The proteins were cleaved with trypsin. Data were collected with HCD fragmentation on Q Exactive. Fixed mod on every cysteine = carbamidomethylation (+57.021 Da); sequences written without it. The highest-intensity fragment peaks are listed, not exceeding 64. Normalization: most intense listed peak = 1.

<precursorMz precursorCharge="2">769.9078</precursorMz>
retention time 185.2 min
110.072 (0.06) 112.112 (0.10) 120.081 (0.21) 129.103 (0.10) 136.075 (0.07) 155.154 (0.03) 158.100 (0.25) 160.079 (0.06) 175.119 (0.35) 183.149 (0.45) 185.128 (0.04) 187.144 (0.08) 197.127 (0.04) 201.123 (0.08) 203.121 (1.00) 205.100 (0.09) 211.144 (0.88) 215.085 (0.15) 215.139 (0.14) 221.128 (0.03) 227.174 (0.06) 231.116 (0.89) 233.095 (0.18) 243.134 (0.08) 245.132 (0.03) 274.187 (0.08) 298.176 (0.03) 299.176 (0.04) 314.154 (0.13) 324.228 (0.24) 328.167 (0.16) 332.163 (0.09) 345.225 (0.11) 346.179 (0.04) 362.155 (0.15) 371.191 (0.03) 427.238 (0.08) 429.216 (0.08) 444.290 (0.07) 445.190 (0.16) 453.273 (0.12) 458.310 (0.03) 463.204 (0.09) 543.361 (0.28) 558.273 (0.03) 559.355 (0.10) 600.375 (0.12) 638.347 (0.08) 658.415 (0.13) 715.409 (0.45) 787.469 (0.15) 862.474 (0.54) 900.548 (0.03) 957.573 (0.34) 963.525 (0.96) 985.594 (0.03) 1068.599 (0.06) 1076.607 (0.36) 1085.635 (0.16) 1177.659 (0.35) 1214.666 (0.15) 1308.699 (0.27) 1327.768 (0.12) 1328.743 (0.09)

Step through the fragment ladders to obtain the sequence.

Precursor neutral mass is 1537.801 Da (m/z 769.9078, charge state 2+).

With water plus a proton (19.018) as the starting point, the y ladder from the C-terminus reads:
y1 175.119: +156.101 = R
y2 274.187: +99.068 = V
y3 345.225: +71.038 = A
y4 444.290: +99.065 = V
y5 543.361: +99.071 = V
y7 715.409: +172.048 = possibly D + G
y8 862.474: +147.065 = F
y9 963.525: +101.051 = T
y10 1076.607: +113.082 = L/I
y11 1177.659: +101.052 = T
y12 1308.699: +131.040 = M
Subtract the last y ion from the whole peptide (MH+): 230.11 = possibly E + T, or M + V

b series, N-terminal end first, starting from the mass of a proton (1.007):
b2 231.116: +230.109 = possibly E + T, or M + V
b3 362.155: +131.039 = M
b4 463.204: +101.049 = T

Combined: (230.109 Da)MTLTF(172.048 Da)VVAVR. These steps give only the mass of each gap. L stands for leucine or isoleucine, which have the same mass.

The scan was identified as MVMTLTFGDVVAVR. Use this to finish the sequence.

MV weighs 230.109, for the gap of 230.109.
GD weighs 172.048, for the gap of 172.048.
Total: 1537.800 Da calculated, 1537.801 Da from the precursor.

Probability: 99%
Explained peaks:
y1 +R	175.119
y2 +V	274.187
y3 +A	345.225
y4 +V	444.290
y5 +V	543.361
y7 +GD	715.409
y8 +F	862.474
y9 +T	963.525
y10 +L	1076.607
y11 +T	1177.659
y12 +M	1308.699
b2 +MV	231.116
b3 +M	362.155
b4 +T	463.204
b4-18	445.190
b5-18	558.273
a2	203.121
internal-TL-28	187.144
internal-TL-18	197.127
internal-MT-28	205.100
internal-MT-18	215.085
internal-TL	215.139
internal-MT	233.095
internal-VMT-18	314.154
internal-MTL-18	328.167
internal-VMT	332.163
internal-MTL	346.179
internal-GDVV	371.191
imm F	120.081